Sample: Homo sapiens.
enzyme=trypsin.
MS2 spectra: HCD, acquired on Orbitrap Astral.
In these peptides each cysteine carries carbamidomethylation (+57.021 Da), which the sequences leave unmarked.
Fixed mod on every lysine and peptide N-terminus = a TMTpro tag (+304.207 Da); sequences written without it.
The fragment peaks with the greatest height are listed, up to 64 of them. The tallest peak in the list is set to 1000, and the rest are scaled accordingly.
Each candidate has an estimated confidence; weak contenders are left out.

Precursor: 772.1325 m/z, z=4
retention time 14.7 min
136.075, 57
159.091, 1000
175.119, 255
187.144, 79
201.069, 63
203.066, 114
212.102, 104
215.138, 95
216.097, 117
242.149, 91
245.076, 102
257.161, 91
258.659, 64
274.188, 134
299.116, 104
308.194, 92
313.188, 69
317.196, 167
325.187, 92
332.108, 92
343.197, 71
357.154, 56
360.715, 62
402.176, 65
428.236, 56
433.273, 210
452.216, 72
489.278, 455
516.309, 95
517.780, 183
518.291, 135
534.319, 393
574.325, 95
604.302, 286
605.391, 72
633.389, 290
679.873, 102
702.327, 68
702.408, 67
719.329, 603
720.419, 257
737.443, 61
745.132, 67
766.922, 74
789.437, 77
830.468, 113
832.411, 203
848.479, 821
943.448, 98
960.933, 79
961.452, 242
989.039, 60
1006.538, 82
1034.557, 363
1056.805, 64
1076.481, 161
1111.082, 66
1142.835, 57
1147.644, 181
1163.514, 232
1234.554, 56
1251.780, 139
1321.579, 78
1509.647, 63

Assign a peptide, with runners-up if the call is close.
QTVSQWLQTLSGMSASDELDDSQVR (confidence 0.99)

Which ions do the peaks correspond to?
159.091 [imm W], 848.479 [b5], 719.329 [y6], 489.278 [y4], 534.319 [b2], 1034.557 [b6], 633.389 [b3], 604.302 [y5], 720.419 [b4], 175.119 [y1], 961.452 [y8], 1163.514 [y10], 433.273 [b1], 832.411 [y7], 1147.644 [b7], 1076.481 [y9], 274.188 [y2], 216.097 [internal SQ], 203.066 [internal SD], 830.468 [b5-H2O], 245.076 [internal DE], 943.448 [y8-H2O], 215.138 [internal TL], 516.309 [b2-H2O], 325.187 [internal LQT-H2O], 332.108 [internal SDE], 242.149 [internal LQ], 257.161 [y2-NH3], 960.933 [y18-H2O++], 187.144 [internal TL-CO], 1321.579 [y12], 605.391 [a3], 343.197 [internal LQT], 702.408 [b4-H2O], 402.176 [internal SQW], 1509.647 [y14], 1234.554 [y11]

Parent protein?
Vacuolar protein sorting-associated protein 28 homolog (VPS28, Q9UK41), residues 178 to 202.

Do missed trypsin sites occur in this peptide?
No missed cleavages.